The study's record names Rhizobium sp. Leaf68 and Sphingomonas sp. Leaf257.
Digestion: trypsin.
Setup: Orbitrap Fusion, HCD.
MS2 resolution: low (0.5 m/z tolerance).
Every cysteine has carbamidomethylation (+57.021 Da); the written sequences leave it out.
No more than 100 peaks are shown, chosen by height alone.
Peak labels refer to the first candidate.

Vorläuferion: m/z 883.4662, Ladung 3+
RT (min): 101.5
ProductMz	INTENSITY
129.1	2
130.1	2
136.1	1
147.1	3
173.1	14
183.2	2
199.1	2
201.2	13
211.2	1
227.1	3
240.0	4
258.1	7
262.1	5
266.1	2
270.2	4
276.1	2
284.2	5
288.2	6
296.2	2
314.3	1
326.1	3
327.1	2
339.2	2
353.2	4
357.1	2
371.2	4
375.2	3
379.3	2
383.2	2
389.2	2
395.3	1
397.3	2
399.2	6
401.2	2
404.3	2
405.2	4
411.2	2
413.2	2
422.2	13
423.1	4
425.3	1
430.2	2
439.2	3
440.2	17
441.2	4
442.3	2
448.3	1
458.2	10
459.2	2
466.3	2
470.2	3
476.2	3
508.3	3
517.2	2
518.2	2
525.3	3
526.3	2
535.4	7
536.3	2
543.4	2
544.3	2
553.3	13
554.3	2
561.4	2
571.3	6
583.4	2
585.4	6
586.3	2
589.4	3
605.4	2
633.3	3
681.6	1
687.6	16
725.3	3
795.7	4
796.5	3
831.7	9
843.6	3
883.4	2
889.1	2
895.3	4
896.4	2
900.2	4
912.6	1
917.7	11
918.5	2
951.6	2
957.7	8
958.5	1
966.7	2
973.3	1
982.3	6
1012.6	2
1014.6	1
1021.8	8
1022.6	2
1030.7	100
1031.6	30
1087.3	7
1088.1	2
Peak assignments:
147.1  y1 +K
262.1  y2 +D
585.4  y5 +PLI
951.6  y8 +RPL
831.7  y14++
889.1  y15++ +D
917.7  y16++ +G
982.3  y17++ +E
1030.7  y18++ +P
687.6  y18+++
201.2  b2 +SL
288.2  b3 +S
476.2  b5 +ST
589.4  b6 +L
183.2  b2-H2O
270.2  b3-H2O
458.2  b5-H2O
571.3  b6-H2O
173.1  a2
459.2  b5-H2O isotope
586.3  y5 isotope
Interpretation: SLSSTLPEGDAYFDTIRPLPLIDK, 75%; SLSSTLPEGDAYFETIRPLPLVDK, 20%
Measured neutral mass: 2647.377 Da